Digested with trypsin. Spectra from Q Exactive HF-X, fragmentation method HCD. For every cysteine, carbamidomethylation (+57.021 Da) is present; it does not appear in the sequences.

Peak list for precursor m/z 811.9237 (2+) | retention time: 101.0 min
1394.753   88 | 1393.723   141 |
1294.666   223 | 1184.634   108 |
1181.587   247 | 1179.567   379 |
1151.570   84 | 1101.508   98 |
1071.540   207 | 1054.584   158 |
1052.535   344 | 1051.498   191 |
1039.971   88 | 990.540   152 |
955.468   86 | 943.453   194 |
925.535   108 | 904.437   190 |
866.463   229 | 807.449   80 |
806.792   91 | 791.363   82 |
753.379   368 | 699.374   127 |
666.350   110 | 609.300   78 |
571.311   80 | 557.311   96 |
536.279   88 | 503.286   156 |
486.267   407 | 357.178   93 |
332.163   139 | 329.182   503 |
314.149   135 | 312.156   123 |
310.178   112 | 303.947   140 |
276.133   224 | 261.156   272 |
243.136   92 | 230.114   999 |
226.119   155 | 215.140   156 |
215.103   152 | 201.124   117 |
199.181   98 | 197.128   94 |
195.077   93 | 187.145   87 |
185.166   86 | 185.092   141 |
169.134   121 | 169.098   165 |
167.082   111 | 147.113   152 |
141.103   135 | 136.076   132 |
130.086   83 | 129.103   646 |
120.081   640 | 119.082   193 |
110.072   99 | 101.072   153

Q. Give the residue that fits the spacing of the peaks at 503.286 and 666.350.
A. A gap of 163.064 fits tyrosine (Y), residue mass 163.063.

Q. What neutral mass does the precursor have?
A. A neutral mass of 1621.833 Da follows from (m/z − 1.00728) × 2.

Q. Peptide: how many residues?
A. The peptide is 13 residues long.

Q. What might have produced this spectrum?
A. TQVLEWISYQVEK
Confidence: firm

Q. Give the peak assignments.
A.
101.072: imm Q
129.103: y1-H2O
130.086: y1-NH3
136.076: imm Y
147.113: y1
230.114: b2
312.156: b3-NH3
329.182: b3
357.178: internal QVE
503.286: y4
571.311: b5
666.350: y5
753.379: y6
866.463: y7
1052.535: y8
1181.587: y9
1294.666: y10
1393.723: y11

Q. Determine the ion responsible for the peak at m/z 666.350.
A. At m/z 666.350 the ion is y5, which denotes the last 5 residues (YQVEK), charge 1+.

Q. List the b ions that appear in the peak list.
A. b2, b3 and b5.